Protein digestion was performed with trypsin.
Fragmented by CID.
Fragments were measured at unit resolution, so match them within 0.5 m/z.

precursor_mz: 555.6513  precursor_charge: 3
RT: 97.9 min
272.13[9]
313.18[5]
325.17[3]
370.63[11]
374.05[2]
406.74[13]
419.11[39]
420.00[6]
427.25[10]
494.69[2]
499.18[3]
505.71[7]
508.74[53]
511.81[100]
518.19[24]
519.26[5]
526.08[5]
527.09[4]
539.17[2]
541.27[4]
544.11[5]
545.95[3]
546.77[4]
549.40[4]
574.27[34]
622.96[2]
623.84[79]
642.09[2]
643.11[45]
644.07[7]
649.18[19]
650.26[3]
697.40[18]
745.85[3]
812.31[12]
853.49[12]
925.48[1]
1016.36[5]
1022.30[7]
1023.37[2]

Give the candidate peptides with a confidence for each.
[TMT6plex]-NLSVPLYMVFPR, 99%

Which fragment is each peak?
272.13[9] y2
313.18[5] n/a
325.17[3] y5 2+
370.63[11] b5 2+
374.05[2] n/a
406.74[13] y6 2+
419.11[39] y3
420.00[6] y3 isotope
427.25[10] b6 2+
494.69[2] n/a
499.18[3] n/a
505.71[7] n/a
508.74[53] b7 2+
511.81[100] y8 2+
518.19[24] y4
519.26[5] y4 isotope
526.08[5] n/a
527.09[4] n/a
539.17[2] n/a
541.27[4] n/a
544.11[5] b3
545.95[3] n/a
546.77[4] n/a
549.40[4] n/a
574.27[34] b8 2+
622.96[2] n/a
623.84[79] b9 2+
642.09[2] n/a
643.11[45] b4
644.07[7] b4 isotope
649.18[19] y5
650.26[3] y5 isotope
697.40[18] b10 2+
745.85[3] b11 2+
812.31[12] y6
853.49[12] b6
925.48[1] y7
1016.36[5] b7
1022.30[7] y8
1023.37[2] y8 isotope

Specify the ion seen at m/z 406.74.
That peak, m/z 406.74, is y6 2+: the last 6 residues (YMVFPR), charge 2+.

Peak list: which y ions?
y2, y3, y4, y5, y6, y7 and y8.

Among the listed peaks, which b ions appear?
b3, b4, b5, b6, b7, b8, b9, b10 and b11.